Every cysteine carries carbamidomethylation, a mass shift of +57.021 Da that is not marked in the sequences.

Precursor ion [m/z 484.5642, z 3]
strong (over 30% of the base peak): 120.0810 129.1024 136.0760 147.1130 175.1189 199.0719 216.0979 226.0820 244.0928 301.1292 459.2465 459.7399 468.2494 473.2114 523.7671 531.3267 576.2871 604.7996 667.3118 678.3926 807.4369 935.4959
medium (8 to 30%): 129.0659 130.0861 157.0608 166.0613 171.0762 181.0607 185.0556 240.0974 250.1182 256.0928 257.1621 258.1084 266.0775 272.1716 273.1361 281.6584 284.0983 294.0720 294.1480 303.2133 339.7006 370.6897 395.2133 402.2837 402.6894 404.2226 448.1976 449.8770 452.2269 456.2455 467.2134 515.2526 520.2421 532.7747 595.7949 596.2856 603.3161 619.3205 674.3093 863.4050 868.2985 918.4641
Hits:
- NEGSEQEFEVKR, probability 99%
Modifications: none
Calculated mass: 1450.6688 Da
Precursor error: +1.3 ppm
Intensity explained: 52%
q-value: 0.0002
Residues whose order the peaks leave open: N1-E2
Peak assignments:
m/z 175.1189: y1 +R
m/z 303.2133: y2 +K
m/z 402.2837: y3 +V
m/z 531.3267: y4 +E
m/z 678.3926: y5 +F
m/z 339.7006: y5++
m/z 807.4369: y6 +E
m/z 404.2226: y6++
m/z 935.4959: y7 +Q
m/z 468.2494: y7++
m/z 532.7747: y8++ +E
m/z 576.2871: y9++ +S
m/z 604.7996: y10++ +G
m/z 244.0928: b2 +NE
m/z 257.1621: y4-H2O++
m/z 395.2133: y6-H2O++
m/z 918.4641: y7-NH3
m/z 459.2465: y7-H2O++
m/z 459.7399: y7-NH3++
m/z 523.7671: y8-H2O++
m/z 595.7949: y10-H2O++
m/z 596.2856: y10-NH3++
m/z 226.0820: b2-H2O
m/z 216.0979: a2
m/z 240.0974: internal EQ-H2O
m/z 258.1084: internal EQ
m/z 120.0810: immonium F

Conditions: Protease: trypsin. Peptides were fragmented with HCD.